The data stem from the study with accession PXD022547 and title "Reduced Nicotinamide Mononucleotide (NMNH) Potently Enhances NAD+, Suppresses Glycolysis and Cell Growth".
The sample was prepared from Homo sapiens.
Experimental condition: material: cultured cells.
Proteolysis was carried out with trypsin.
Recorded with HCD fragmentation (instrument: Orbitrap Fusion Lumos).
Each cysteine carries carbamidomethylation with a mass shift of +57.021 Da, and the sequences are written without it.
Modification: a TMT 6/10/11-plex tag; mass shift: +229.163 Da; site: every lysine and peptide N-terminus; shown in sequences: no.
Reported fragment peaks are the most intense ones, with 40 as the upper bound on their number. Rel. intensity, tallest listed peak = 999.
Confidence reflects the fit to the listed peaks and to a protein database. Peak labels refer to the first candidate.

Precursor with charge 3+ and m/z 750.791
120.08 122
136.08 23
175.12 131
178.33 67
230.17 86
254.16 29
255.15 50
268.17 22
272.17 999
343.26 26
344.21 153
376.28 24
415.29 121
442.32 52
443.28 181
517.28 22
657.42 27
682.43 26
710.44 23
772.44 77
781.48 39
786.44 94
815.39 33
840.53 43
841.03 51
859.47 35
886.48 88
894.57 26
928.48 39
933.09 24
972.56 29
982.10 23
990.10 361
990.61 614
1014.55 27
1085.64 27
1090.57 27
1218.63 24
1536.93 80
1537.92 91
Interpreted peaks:
175.12,y1
272.17,y2
344.21,b1
443.28,b2
710.44,b5
781.48,b6
894.57,b7
840.53,b12++
990.10,b15++
254.16,y2-H2O
255.15,y2-NH3
415.29,a2
268.17,int(PGL)
657.42,int(KDAL)
230.17,intact tag
841.03,b12++ isotope
990.61,b15++ isotope
Putative peptide: NVPGLAILLSKDALDPR
P(correct): 0.99
Elemental formula: C96[13C]8H178N24[15N]2O28; Calculated monoisotopic mass: 2249.3513 Da; Cleavages seen: 8 of 16; Source protein: Ribonuclease P protein subunit p25 (RPP25, Q9BUL9); Organism: Homo sapiens; Neutral mass: 2249.351 Da